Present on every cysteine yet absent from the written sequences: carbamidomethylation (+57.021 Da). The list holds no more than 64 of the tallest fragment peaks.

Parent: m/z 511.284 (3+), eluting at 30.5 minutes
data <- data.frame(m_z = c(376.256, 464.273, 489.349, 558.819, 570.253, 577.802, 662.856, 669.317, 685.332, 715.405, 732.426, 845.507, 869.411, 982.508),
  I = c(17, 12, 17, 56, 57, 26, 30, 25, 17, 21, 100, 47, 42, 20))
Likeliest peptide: QSTVGDVINELKTK, probability 0.90
Modifications: none
Chemical formula: C65H114N18O24
Calculated monoisotopic mass: 1530.8253 Da
Matched intensity: 72%
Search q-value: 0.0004
Measured neutral mass: 1530.830 Da
Identified fragments: 376.26 is y3, 464.27 is y8-NH3(2+), 489.35 is y4, 558.82 is y10(2+), 570.25 is b6-H2O, 669.32 is b7-H2O, 715.41 is y6-NH3, 732.43 is y6, 845.51 is y7

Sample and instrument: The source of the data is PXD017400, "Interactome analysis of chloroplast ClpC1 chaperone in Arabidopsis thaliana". The sample originates from Arabidopsis thaliana. Conditions of this sample: material: rosette leaf, StrepTactin affinity eluate. The proteins underwent trypsin digestion. Source instrument: Q Exactive.